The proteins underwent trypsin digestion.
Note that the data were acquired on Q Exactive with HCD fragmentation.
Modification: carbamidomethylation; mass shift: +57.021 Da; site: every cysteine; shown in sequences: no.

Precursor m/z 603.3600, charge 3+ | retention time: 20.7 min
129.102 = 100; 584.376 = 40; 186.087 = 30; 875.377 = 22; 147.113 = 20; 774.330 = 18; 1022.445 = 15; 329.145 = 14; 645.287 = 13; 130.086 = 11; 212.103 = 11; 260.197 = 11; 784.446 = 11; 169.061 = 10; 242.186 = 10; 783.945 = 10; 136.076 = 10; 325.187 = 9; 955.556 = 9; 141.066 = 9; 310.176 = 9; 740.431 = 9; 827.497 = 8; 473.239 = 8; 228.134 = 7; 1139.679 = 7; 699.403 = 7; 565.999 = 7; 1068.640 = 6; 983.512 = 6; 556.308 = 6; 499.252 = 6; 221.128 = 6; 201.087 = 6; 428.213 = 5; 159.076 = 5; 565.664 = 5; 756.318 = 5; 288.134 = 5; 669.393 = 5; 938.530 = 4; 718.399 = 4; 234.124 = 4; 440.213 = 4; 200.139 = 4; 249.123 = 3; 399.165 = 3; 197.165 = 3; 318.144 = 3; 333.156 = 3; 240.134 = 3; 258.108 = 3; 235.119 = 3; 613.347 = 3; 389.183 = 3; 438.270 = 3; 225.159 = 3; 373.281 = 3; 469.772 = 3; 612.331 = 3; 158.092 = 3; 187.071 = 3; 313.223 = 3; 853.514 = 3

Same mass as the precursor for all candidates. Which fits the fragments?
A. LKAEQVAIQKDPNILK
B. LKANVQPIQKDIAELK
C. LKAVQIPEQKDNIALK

Answer: A
A count of matched b and y ions gives 16 for A, 5 for B and 5 for C.

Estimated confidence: 0.99
Interpreted peaks: 129.10 [y1-H2O+] | 130.09 [y1-NH3+] | 147.11 [y1+] | 225.16 [b2-NH3+] | 242.19 [b2+] | 260.20 [y2+] | 313.22 [b3+] | 325.19 [PNI internal] | 329.15 [AEQ internal] | 373.28 [y3+] | 428.21 [AEQV internal] | 438.27 [PNIL internal] | 440.21 [DPNI internal] | 469.77 [y8-NH3++] | 565.66 [y15+++] | 566.00 [y15+++ iso1] | 584.38 [y5+] | 669.39 [b6+] | 699.40 [y6+] | 718.40 [b13++] | 740.43 [b7+] | 783.95 [y14++] | 784.45 [y14++ iso1] | 827.50 [y7+] | 853.51 [b8+] | 938.53 [y8-NH3+] | 955.56 [y8+] | 1068.64 [y9+] | 1139.68 [y10+]